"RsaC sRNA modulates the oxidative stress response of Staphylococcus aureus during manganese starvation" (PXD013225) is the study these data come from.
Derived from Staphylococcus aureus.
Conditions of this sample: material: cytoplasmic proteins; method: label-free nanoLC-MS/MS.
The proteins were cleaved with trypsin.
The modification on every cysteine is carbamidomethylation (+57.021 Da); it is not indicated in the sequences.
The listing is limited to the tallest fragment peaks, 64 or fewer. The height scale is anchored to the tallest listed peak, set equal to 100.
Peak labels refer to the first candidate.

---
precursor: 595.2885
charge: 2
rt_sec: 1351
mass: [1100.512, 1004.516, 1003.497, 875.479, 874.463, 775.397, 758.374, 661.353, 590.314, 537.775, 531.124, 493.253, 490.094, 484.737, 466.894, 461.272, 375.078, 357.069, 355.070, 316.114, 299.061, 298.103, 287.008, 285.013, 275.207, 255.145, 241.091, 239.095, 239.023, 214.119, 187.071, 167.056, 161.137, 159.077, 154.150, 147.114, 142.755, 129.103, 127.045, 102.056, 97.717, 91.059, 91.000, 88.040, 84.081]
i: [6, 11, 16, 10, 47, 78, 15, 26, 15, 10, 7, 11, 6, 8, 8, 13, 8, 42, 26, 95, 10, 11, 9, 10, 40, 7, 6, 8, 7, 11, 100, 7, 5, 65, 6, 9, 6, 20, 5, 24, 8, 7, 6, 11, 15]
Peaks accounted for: 147.114 = y1 +K, 275.207 = y2 +K, 461.272 = y4 +AD, 590.314 = y5 +E, 661.353 = y6 +A, 775.397 = y7 +N, 874.463 = y8 +V, 1003.497 = y9 +E, 537.775 = y10(2+) +A, 187.071 = b2 +DA, 316.114 = b3 +E, 129.103 = y1-18, 758.374 = y7-17, 493.253 = y9-18(2+), 298.103 = b3-18, 88.040 = a1, 159.077 = a2, 214.119 = int. VN, 84.081 = imm(K-17), 102.056 = imm(E)
Leading candidate: DAEVNAEADKK (prob. 0.99)
Calculated monoisotopic mass: 1188.5622 Da | Precursor error: +0.2 ppm | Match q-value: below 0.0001 | Observed mass: 1188.562 Da | Residues the ladder does not order: A8-D9